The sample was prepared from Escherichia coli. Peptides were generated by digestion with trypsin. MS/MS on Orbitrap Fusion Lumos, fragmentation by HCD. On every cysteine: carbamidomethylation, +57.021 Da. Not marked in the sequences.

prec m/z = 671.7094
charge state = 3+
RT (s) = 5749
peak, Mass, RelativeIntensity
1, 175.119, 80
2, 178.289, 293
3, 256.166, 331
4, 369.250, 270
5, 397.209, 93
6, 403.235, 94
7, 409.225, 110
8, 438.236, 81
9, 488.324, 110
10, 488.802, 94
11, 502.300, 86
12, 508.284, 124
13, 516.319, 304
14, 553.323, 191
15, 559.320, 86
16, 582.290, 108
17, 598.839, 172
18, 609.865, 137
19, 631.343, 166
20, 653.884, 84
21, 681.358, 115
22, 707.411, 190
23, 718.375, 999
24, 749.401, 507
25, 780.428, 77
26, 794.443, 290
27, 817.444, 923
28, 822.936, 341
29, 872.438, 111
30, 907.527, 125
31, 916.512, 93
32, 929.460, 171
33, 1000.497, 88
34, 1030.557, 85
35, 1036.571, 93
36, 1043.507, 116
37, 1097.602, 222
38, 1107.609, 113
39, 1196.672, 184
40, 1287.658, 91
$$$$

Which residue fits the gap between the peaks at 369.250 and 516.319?
The interval measures 147.069 and matches phenylalanine (F), residue mass 147.068.

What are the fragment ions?
mz,ion
175.12,y1
502.30,y4
631.34,y5
718.38,y6
817.44,y7
409.23,y7(2+)
916.51,y8
1030.56,y9
1287.66,y12
749.40,y14(2+)
822.94,y15(2+)
256.17,b3
369.25,b4
516.32,b5
1097.60,b11
1196.67,b12
488.32,a5
397.21,PLAD internal
582.29,PLADAN internal

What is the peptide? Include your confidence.
AALLFPLADANVVSEDVLR
Certainty: 99%
Probably co-isolated: RPKEPAILAEISGIVSFGK [z=3] - y4 438.24, y7 707.41, y8 794.44, y9 907.53, y10 1036.57, y11 1107.61